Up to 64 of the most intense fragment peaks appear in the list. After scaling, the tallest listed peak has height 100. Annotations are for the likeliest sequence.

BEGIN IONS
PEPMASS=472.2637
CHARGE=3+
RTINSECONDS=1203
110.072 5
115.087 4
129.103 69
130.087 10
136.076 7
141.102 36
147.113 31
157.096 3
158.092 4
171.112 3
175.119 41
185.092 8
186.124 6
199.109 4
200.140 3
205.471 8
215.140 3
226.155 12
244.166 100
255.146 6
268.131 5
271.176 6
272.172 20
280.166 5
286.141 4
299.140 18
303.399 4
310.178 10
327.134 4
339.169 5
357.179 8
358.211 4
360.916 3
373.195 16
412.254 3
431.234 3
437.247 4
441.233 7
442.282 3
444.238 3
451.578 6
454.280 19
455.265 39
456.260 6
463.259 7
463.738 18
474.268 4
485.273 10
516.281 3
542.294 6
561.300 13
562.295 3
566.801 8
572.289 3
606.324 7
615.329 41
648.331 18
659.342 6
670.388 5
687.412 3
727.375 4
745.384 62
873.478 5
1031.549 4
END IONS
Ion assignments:
m/z 175.119: y1 +R
m/z 272.172: y2 +P
m/z 474.268: y4 +TT
m/z 561.300: y5 +S
m/z 648.331: y6 +S
m/z 745.384: y7 +P
m/z 373.195: y7 2+
m/z 873.478: y8 +K
m/z 437.247: y8 2+
m/z 1031.549: y10 +SA
m/z 516.281: y10 2+
m/z 566.801: y11 2+ +T
m/z 615.329: y12 2+ +P
m/z 186.124: b1 +[+57.0215]-K
m/z 542.294: b5
m/z 670.388: b6 +K
m/z 158.092: y1-NH3
m/z 255.146: y2-NH3
m/z 456.260: y4-H2O
m/z 727.375: y7-H2O
m/z 606.324: y12-H2O 2+
m/z 268.131: internal PTS-H2O
m/z 286.141: internal PTS
m/z 357.179: internal PTSA
m/z 485.273: internal PTSAK
Proposed peptide: [+57.0215]-KPTSAKPSSTTPR (low); alternatively K[+57.0215]PTSAKPSSTTPR (very low)
Protein match: Microtubule-associated protein 4 (MAP4, P27816)
Protein's organism: Homo sapiens
Precursor neutral mass: 1413.769 Da

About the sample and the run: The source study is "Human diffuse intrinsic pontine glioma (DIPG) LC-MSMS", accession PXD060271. Sample from Homo sapiens. Recorded for this sample: material: cells; extract: anti-Flag immunoprecipitation. Proteolytic enzyme: trypsin. Acquired on Q Exactive HF with HCD.